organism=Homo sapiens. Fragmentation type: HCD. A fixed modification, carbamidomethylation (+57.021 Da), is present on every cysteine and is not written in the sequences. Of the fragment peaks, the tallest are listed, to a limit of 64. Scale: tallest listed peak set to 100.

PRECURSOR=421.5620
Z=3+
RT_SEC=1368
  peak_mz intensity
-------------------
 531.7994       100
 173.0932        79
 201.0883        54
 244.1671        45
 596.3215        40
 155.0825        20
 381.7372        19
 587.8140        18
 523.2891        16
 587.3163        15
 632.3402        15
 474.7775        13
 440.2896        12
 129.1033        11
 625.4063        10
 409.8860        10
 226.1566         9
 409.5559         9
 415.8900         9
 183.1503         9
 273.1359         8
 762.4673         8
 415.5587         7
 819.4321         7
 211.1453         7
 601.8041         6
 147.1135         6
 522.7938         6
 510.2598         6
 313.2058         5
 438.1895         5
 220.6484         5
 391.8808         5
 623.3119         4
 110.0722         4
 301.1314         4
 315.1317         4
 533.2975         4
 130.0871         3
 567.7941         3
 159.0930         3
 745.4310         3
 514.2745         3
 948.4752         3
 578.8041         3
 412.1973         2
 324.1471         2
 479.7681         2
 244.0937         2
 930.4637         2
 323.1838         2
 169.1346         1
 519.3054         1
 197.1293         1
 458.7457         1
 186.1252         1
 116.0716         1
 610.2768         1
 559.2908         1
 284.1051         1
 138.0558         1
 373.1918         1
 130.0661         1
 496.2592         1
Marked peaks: {"147.1135": "y1", "244.1671": "y2", "440.2896": "y4", "220.6484": "y4^2+", "625.4063": "y6", "313.2058": "y6^2+", "762.4673": "y7", "381.7372": "y7^2+", "474.7775": "y8^2+", "531.7994": "y9^2+", "596.3215": "y10^2+", "201.0883": "b2", "315.1317": "b3", "412.1973": "b7^2+", "510.2598": "b9^2+", "129.1033": "y1-H2O", "130.0871": "y1-NH3", "226.1566": "y2-H2O", "523.2891": "y9-NH3^2+", "587.3163": "y10-H2O^2+", "173.0932": "a2", "415.5587": "prec-H2O^3+", "415.8900": "prec-NH3^3+", "169.1346": "internal PV-CO", "186.1252": "internal GK", "197.1293": "internal PV", "244.0937": "internal EN", "273.1359": "internal NW-CO", "301.1314": "internal NW", "323.1838": "internal HGK", "324.1471": "internal WH", "438.1895": "internal NWH", "110.0722": "H immonium", "159.0930": "W immonium", "587.8140": "y10-H2O^2+ isotope"}
Leading candidate: AENWHGKPVPK [99%]
Mods: none
Bonds covered: 8 of 10
Taxon: Homo sapiens
Observed mass: 1261.664 Da
Order taken from the database: G6-K7, P8-V9